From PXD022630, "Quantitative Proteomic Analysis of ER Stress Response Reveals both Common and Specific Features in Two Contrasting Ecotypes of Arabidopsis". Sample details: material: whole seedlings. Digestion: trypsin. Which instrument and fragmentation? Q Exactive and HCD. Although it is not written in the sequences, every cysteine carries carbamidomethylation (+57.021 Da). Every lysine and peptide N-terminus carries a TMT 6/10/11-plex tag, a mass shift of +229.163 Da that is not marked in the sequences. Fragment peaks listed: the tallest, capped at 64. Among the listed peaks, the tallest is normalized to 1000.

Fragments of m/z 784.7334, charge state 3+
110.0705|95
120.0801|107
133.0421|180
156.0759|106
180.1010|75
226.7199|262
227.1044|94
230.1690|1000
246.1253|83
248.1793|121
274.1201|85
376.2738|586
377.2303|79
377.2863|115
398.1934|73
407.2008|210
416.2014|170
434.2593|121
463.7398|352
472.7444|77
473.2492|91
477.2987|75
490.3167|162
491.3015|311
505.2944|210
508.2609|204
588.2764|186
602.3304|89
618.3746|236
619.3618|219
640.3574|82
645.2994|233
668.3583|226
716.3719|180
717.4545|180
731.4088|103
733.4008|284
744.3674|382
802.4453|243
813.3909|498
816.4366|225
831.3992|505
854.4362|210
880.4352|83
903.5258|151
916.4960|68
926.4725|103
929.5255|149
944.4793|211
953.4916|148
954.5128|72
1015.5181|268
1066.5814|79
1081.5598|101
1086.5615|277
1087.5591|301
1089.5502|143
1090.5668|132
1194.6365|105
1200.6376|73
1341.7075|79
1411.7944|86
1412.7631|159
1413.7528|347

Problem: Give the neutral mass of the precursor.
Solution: It is 2351.178 Da, since (m/z − 1.00728) × 3 gives that value.

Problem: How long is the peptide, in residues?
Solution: Number of residues: 17.

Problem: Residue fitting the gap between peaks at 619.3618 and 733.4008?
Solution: Taking the difference yields 114.0390, in agreement with asparagine (N), residue mass 114.0429.

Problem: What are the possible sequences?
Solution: NEDGVSIAALCLM(+15.99)NQDK
Conf.: 0.99

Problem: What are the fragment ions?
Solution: y1 376.2738, y2 491.3015, y3 619.3618, y4 733.4008, y5 880.4352, y13++ 854.4362, b2 473.2492, b3 588.2764, b4 645.2994, b5 744.3674, b6 831.3992, b7 944.4793, b8 1015.5181, b9 1086.5615, y3-NH3 602.3304, y4-NH3 716.3719, y5-CH4SO 816.4366, y6-CH4SO 929.5255, y7-CH4SO 1089.5502, b6-H2O 813.3909, b7-H2O 926.4725, a7 916.4960, imm(C(cam)) 133.0421, tag ion 230.1690, b9 13C 1087.5591, y7-CH4SO 13C 1090.5668

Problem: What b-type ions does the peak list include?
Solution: b2, b3, b4, b5, b6, b7, b8 and b9.

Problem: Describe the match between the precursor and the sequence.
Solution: m/z (calc) = 784.7362; error = -3.5 ppm.

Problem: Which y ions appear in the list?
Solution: y1, y2, y3, y4, y5 and y13.